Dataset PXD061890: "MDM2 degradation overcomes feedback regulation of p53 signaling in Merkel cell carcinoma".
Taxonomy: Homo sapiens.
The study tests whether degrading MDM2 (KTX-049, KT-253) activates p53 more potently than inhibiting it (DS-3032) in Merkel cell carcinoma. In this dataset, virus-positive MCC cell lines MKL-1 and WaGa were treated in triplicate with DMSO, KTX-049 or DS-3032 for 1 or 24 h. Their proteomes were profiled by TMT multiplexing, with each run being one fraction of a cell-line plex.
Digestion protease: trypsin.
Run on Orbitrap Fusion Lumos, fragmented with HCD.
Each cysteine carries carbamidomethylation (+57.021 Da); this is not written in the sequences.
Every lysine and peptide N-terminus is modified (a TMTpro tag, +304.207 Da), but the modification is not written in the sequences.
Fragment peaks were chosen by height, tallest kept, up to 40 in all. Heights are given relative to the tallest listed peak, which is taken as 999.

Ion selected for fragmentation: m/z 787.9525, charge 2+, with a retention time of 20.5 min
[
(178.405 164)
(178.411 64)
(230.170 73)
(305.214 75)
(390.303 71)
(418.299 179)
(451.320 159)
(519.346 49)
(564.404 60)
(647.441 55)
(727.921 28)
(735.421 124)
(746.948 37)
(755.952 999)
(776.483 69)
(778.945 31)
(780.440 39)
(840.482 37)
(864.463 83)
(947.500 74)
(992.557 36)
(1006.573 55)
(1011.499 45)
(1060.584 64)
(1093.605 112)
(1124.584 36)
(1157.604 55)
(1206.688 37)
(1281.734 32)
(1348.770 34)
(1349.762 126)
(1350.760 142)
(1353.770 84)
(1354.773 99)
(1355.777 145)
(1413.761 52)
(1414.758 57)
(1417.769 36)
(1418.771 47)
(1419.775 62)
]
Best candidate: ITTDEM(ox)IK
Estimated probability: 99%
Calculated mass: 1573.8882 Da
Precursor mass error: +1.4 ppm
Backbone bonds with an ion: 6 of 7
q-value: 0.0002
Protein: Sister chromatid cohesion protein PDS5 homolog A (PDS5A, Q29RF7)
Position in protein: 36-43
Observed mass: 1573.890 Da
Peak labels: 305.214: intact tag | 390.303: a1 | 418.299: b1 | 451.320: y1 | 519.346: b2 | 564.404: y2 | 647.441: y3-CH4SO | 735.421: b4 | 755.952: parent-CH4SO++ | 776.483: y4-CH4SO | 778.945: parent-H2O++ | 840.482: y4 | 864.463: b5 | 947.500: b6-CH4SO | 992.557: y6-CH4SO | 1011.499: b6 | 1060.584: b7-CH4SO | 1093.605: y7-CH4SO | 1124.584: b7 | 1157.604: y7